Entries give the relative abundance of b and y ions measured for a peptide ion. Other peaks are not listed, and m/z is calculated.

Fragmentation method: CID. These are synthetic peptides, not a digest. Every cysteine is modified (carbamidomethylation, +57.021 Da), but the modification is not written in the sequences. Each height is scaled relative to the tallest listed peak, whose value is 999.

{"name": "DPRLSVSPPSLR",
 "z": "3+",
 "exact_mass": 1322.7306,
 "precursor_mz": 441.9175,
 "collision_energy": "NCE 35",
 "mz_values": [175.119,185.098,188.121,213.087,236.648,285.156,285.174,288.203,328.690,369.188,375.235,378.206,378.224,421.740,426.732,472.288,475.259,478.282,482.272,556.333,569.304,569.341,575.317,604.859,656.373,668.373,755.405,755.441,842.473,852.457,949.510],
 "intensity_values": [225,61,5,27,29,999,999,66,439,251,72,944,944,264,295,407,62,29,42,49,647,647,25,20,149,272,339,339,31,1,1],
 "label": ["y1","b3++","y3++","b2","y4++","b5++","y5++","y2","y6++","b3","y3","b7++","y7++","y8++","b8++","y4","b9++","y9++","b4","y10++","b5","y5","b11++","y11++","y6","b6","b7","y7","y8","b8","b9"]}

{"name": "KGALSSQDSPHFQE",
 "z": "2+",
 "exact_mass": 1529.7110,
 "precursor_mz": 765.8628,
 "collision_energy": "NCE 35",
 "mz_values": [257.161,276.119,370.245,394.201,423.187,430.183,457.277,486.243,494.212,544.309,554.773,560.246,581.244,628.307,657.299,672.367,673.305,692.336,744.331,787.394,859.358,874.427,971.479,987.417,1074.449,1108.538,1161.481,1255.607,1274.565,1345.602,1383.665,1402.623],
 "intensity_values": [9,64,42,8,58,10,26,7,11,17,250,165,6,207,169,41,32,999,205,320,52,180,45,15,67,222,97,178,28,11,10,73],
 "label": ["b3","y2","b4","b8++","y3","y7++","b5","b10++","y8++","b6","b11++","y4","y10++","b12++","y5","b7","y12++","b13++","y6","b8","y7","b9","b10","y8","y9","b11","y10","b12","y11","y12","b13","y13"]}

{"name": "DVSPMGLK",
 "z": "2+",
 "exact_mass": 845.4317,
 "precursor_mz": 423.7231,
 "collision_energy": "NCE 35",
 "mz_values": [147.113,215.103,260.197,273.159,302.135,316.675,317.218,366.210,399.187,448.259,530.228,545.312,587.249,632.344,700.333,731.412],
 "intensity_values": [7,331,3,4,65,26,26,4,1,3,4,117,2,999,10,1],
 "label": ["y1","b2","y2","y5++","b3","y6++","y3","y7++","b4","y4","b5","y5","b6","y6","b7","y7"]}